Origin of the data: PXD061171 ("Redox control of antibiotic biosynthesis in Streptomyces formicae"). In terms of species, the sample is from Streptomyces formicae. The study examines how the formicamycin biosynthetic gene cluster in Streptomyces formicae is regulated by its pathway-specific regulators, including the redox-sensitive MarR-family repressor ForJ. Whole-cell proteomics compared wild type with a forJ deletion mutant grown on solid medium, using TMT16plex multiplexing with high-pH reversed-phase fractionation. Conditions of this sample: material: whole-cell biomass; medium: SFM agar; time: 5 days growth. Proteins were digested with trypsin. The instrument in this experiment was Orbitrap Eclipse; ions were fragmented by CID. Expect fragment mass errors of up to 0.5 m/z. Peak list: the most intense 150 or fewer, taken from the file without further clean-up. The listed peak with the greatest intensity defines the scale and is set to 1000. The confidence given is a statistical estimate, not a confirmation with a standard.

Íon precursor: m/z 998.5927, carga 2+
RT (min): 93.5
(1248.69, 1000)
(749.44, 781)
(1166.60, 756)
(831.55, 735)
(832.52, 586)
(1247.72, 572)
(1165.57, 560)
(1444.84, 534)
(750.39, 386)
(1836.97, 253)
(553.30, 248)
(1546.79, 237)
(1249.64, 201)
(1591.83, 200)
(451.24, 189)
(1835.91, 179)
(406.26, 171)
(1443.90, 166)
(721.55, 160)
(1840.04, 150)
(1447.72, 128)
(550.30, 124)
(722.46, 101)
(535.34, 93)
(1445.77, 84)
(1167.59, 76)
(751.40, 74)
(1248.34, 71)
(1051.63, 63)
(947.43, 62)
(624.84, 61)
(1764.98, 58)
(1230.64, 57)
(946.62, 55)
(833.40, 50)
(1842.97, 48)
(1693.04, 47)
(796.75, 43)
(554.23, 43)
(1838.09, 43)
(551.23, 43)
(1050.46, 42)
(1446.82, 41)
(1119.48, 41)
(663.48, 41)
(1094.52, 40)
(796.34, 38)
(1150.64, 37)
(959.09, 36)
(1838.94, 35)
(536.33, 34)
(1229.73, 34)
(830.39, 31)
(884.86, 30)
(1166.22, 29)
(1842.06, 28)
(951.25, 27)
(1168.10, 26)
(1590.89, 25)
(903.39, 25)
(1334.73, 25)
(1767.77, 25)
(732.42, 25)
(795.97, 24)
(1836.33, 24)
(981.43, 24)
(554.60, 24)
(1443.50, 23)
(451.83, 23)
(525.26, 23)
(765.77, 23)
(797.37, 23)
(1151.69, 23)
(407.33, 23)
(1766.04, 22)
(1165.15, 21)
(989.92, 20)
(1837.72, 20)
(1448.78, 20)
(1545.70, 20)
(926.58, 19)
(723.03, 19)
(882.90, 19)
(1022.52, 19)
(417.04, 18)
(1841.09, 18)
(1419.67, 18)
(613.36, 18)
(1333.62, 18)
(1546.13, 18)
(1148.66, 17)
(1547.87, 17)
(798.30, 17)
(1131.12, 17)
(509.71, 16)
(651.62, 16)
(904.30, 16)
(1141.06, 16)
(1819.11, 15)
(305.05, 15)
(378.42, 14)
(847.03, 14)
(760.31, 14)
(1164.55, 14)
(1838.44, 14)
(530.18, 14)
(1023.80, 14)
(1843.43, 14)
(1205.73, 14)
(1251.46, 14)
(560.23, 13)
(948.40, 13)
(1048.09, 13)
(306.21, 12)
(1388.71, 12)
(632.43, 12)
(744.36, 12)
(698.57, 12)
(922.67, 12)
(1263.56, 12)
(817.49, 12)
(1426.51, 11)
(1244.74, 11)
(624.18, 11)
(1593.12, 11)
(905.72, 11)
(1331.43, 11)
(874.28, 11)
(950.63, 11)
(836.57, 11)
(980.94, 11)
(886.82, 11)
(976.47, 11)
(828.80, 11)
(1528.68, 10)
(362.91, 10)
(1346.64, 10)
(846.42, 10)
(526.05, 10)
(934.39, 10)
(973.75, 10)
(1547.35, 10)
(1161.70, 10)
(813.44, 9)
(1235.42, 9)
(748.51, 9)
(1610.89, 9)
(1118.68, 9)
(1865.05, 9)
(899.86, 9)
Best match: (tmtpro)-TFPVPGFDPAIVK(tmtpro)
Match confidence: very strong, 99%
Monoisotopic mass: 1995.1690 Da
Precursor mass error: +0.9 ppm
Protein match: Phytase-like domain-containing protein (KY5_0552, A0A291Q1F8)
Residues: 120-132
Precursor neutral mass: 1995.171 Da
Interpreted peaks: 406.26 b1; 407.33 b1 M+1; 451.24 y1; 525.26 a2; 535.34 b2-H2O; 550.30 y2; 551.23 y2 M+1; 553.30 b2; 554.23 b2 M+1; 663.48 y3; 721.55 a4; 732.42 b4-NH3; 749.44 b4; 750.39 b4 M+1; 795.97 y12++; 831.55 y5; 903.39 b6; 904.30 b6 M+1; 946.62 y6; 1050.46 b7; 1150.64 y8; 1151.69 y8 M+1; 1165.57 b8; 1229.73 y9-H2O; 1230.64 y9-NH3; 1247.72 y9; 1443.90 y11; 1446.82 b11; 1590.89 y12